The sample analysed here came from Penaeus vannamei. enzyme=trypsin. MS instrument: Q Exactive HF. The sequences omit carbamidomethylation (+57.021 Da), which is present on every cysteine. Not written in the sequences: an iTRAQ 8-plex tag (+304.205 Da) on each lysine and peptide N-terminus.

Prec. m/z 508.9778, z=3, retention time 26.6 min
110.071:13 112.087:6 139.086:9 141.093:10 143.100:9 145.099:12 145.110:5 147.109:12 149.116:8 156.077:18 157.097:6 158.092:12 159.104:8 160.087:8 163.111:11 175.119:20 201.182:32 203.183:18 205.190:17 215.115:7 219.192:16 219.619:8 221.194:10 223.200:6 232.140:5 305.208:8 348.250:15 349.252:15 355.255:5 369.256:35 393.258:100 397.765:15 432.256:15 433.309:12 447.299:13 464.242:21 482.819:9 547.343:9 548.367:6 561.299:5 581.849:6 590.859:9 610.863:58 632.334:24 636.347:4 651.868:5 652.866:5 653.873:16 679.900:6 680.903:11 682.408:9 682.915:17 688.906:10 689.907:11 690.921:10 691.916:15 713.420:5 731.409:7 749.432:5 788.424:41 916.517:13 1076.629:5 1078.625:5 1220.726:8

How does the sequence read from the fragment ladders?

The precursor m/z of 508.9778 at charge 3+ translates to a neutral mass of 1523.912 Da.

y series | from C-terminus | start H2O + H+ (19.018):
y1 175.119: +156.101 = R
y2 232.140: +57.021 = G
y4 432.256: +200.116 = a mass that would fit L/I + S, or T + V
y5 561.299: +129.043 = E
y6 632.334: +71.035 = A
y7 731.409: +99.075 = V
y8 788.424: +57.015 = G
Last y ion to MH+: 736.49 = K(+304.21) with the terminal +304.21

So far the sequence reads KGVAE(200.116 Da)GR, with masses in place of the unread parts.

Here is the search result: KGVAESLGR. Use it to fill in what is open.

The gap of 200.116 is SL, calculated 200.116.
Peptide mass: 1523.924 Da (calculated).

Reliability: 99%
Fragment assignments: Imm-R-NH3 = 112.087 | y1-NH3 = 158.092 | y1 = 175.119 | y2-NH3 = 215.115 | y2 = 232.140 | b1 2+ = 369.256 | b2 2+ = 397.765 | y4 = 432.256 | b3 2+ = 447.299 | b4 2+ = 482.819 | b5 2+ = 547.343 | y5 = 561.299 | b6-H2O 2+ = 581.849 | b6 2+ = 590.859 | y6 = 632.334 | y7 = 731.409 | y8 = 788.424